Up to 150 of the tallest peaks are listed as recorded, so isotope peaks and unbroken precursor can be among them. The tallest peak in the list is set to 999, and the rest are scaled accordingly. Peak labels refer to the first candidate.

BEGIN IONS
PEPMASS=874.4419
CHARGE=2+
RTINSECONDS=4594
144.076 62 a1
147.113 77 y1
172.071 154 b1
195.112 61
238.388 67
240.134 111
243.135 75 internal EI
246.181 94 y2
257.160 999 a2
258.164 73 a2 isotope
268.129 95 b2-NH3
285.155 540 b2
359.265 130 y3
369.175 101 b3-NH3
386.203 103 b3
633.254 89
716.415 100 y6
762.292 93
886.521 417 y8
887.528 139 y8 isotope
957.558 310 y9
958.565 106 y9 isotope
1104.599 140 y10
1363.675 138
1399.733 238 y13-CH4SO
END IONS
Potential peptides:
1. [+57.0215]-NLTEEM[+15.9949]AGLDEIIVK 85%
Modifications: carbamidomethylation on the N-terminus and oxidation on M6
Molecular formula: C74H126N18O28S
Error: -1.0 ppm
Bond coverage: 10 of 14
Protein: Myosin-7 (Myh7, Q91Z83)
Location: 977-991
Taxon: Mus musculus
Neutral mass: 1746.869 Da

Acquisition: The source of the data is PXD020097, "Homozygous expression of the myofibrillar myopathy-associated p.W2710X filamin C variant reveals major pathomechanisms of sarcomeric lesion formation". Taxonomy: Mus musculus. Sample details: material: soleus muscle fiber sarcoplasm, laser-microdissected; extract: tryptic digest. Digest: trypsin. The measurements were made on Q Exactive.